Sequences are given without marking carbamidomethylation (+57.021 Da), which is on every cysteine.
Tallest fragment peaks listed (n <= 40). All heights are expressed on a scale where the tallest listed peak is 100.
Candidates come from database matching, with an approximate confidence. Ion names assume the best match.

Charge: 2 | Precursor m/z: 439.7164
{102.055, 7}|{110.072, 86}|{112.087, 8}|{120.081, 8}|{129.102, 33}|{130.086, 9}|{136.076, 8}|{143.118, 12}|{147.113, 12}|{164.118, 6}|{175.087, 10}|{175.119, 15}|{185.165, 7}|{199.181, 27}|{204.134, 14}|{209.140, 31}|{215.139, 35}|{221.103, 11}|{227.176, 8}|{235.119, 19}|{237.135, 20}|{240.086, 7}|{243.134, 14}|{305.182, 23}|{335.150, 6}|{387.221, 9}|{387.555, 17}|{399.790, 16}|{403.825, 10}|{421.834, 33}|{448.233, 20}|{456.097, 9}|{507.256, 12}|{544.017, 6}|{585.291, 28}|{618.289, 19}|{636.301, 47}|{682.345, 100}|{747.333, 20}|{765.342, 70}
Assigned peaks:
mz,ion
102.055,imm. E
129.102,y1-H2O
130.086,y1-NH3
147.113,y1
204.134,y2
215.139,a2
243.134,b2
305.182,y3
507.256,y4
618.289,y5-H2O
636.301,y5
747.333,y6-H2O
765.342,y6
ID: LEEW(ox)TGK
Probability: 0.90
PTMs: oxidation on W4 | Formula: C39H59N9O14 | Monoisotopic mass: 877.4181 Da | Precursor error: +0.1 ppm | Explained intensity: 37% | Order not fixed by the main ion series: none

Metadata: The sample was prepared from Apis mellifera. Crude venom squeezed from glands and reservoirs into water; reduced, alkylated, trypsin-digested, desalted on C18; nano-LC on Acclaim PepMap C18 (123 min gradient) with Q Exactive HF-X, label-free data-dependent acquisition. The sample: material: crude venom. Protease for the digest: trypsin. Which instrument? Q Exactive HF-X.